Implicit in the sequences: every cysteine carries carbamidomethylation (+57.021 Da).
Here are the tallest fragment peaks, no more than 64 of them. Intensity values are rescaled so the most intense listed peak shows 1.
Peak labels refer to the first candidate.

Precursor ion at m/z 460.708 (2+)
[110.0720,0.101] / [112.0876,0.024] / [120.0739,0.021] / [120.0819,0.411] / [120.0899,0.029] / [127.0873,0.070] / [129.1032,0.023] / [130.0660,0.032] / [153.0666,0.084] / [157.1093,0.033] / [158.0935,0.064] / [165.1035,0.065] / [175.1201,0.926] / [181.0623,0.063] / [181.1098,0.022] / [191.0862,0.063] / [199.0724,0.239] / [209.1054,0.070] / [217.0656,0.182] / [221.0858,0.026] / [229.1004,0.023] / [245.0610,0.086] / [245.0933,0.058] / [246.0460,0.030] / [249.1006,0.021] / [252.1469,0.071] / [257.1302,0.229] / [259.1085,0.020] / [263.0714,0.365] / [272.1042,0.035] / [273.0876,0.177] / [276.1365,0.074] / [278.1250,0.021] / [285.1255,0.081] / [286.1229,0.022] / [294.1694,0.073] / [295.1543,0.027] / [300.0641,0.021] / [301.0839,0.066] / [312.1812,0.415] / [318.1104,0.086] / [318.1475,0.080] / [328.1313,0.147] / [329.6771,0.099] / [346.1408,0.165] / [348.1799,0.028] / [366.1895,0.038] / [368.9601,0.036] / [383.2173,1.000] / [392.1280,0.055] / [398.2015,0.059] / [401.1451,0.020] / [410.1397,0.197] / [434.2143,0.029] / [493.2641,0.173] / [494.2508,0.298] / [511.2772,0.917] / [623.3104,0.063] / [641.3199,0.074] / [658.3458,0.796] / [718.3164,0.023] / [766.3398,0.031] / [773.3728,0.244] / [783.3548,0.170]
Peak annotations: y1 +R 175.1201 | y2 +H 312.1812 | y3 +A 383.2173 | y4 +Q 511.2772 | y5 +F 658.3458 | y5 2+ 329.6771 | y6 +D 773.3728 | b2 +M(+15.99)D 263.0714 | b3 +F 410.1397 | y1-H2O 157.1093 | y1-NH3 158.0935 | y2-H2O 294.1694 | y2-NH3 295.1543 | y3-NH3 366.1895 | y4-H2O 493.2641 | y4-NH3 494.2508 | y5-NH3 641.3199 | b2-CH4SO 199.0724 | b2-H2O 245.0610 | b3-CH4SO 346.1408 | b3-H2O 392.1280 | internal AH-CO 181.1098 | internal AH 209.1054 | internal FQ 276.1365 | imm. H 110.0720 | imm. R-NH3 112.0876 | imm. F 120.0819
Best candidate: M(+15.99)DFQAHR
P(correct): 99%
Modified residues: oxidation on M1
Explained intensity: 75%
Bond coverage: 6 of 6
Protein's organism: Homo sapiens

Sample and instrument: Sample species: Homo sapiens. Dissociation method: HCD.